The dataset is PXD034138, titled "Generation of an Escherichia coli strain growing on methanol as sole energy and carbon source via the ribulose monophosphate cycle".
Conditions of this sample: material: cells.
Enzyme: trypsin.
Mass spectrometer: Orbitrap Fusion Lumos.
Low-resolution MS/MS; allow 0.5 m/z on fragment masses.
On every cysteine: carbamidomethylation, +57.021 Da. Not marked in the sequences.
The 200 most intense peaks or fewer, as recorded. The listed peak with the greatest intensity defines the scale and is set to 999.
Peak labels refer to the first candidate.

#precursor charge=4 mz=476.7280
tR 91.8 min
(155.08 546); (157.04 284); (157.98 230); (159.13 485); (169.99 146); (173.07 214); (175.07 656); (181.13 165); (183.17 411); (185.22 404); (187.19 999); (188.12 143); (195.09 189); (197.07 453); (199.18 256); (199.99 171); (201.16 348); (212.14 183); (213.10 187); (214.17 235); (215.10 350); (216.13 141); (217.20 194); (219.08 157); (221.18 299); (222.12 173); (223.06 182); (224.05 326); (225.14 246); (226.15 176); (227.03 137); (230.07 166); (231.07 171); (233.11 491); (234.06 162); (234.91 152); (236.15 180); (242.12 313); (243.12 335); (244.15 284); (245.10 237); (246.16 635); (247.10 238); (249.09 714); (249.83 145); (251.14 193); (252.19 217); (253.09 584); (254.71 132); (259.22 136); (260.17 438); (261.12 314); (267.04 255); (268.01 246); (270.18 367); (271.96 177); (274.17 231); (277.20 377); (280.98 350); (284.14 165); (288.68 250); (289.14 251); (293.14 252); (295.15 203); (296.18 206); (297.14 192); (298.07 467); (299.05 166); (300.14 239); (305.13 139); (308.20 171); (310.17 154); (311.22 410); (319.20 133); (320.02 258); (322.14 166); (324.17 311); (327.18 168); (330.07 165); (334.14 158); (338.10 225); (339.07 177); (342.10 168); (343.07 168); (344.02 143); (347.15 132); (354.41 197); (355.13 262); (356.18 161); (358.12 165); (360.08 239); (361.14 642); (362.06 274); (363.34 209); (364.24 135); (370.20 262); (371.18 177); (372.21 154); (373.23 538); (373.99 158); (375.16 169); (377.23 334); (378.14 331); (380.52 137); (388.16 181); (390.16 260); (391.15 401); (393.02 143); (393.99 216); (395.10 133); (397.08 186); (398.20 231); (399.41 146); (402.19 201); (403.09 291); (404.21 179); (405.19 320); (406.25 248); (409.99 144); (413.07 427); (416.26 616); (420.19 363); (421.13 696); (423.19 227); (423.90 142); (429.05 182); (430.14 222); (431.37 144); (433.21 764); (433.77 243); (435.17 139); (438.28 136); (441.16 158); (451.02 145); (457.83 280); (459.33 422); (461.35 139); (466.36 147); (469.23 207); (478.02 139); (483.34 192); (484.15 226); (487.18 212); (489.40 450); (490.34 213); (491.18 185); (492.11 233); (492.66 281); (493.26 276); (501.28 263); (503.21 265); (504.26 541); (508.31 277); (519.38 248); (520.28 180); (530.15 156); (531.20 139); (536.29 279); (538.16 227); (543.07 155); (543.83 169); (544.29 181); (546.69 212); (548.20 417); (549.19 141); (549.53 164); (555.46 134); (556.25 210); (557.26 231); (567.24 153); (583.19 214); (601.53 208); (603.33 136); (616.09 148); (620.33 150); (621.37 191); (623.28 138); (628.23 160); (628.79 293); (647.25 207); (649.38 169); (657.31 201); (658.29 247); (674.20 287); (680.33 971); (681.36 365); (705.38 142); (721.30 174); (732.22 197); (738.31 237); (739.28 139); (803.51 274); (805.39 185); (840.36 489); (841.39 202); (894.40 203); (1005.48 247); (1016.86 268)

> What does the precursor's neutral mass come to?
1902.883 Da [(m/z − 1.00728) × 4].

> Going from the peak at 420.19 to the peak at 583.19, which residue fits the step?
The gap amounts to 163.00; the matching residue is tyrosine (Y) at residue mass 163.06.

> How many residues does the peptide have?
Peptide length = 14 residues.

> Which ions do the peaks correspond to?
b3 2+ 187.19; b2-H2O or y2-H2O 242.12; y2 or b2 260.17; b3 373.23; y3 420.19; y7 2+ 489.40; b4 536.29; y8 2+ 546.69; y4 583.19; y9 2+ 628.23; b5 649.38; y5 680.33; y5 M+1 681.36; y6 840.36; y6 M+1 841.39

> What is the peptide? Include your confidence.
MKLYIYDHCPYCLK
Estimated confidence: high
Not ruled out: -

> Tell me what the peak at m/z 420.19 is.
m/z 420.19 corresponds to y3, i.e. the last 3 residues (CLK), charge 1+.